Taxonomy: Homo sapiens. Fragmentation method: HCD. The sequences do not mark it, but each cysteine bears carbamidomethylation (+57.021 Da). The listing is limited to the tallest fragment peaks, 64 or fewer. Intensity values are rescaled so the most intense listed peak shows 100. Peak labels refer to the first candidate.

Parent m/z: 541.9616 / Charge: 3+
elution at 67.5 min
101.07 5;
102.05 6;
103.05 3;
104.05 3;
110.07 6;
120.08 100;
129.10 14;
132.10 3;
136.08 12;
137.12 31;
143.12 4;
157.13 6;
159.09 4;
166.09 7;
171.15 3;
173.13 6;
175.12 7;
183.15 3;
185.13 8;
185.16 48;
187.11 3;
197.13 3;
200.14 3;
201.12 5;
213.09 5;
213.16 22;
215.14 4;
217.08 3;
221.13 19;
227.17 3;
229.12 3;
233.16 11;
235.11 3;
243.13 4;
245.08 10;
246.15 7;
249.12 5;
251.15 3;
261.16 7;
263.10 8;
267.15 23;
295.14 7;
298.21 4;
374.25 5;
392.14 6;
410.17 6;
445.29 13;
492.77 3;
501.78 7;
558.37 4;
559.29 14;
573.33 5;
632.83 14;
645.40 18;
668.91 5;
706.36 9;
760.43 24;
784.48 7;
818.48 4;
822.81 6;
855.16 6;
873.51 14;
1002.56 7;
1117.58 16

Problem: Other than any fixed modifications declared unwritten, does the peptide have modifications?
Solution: No, none to report.

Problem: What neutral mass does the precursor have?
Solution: Result 1622.863 Da; calc: (m/z − 1.00728) × 3.

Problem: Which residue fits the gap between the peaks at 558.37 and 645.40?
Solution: The observed gap, 87.03, agrees with the residue mass of serine (S), 87.03.

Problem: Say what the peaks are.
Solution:
y1	175.12
y2	246.15
y3	374.25
y4	445.29
y5	558.37
y6	645.40
y7	760.43
y8	873.51
y9++	501.78
y10	1117.58
y10++	559.29
y11++	632.83
y12++	706.36
b2	213.16
y9-H2O++	492.77
a2	185.16
int. IA-CO	157.13
int. SI-CO	173.13
int. IA	185.13
int. AK	200.14
int. SI	201.12
int. EL-CO	215.14
int. DE-CO	217.08
int. LD	229.12
int. LF-CO	233.16
int. FD-CO	235.11
int. EL	243.13
int. DE	245.08
int. LF	261.16
int. FD	263.10
int. FF-CO	267.15
int. FF	295.14
int. FDE	392.14
int. FFD	410.17
Imm-E	102.05
Imm-F	120.08

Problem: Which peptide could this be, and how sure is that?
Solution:
1) VLFFDELDSIAKAR 99%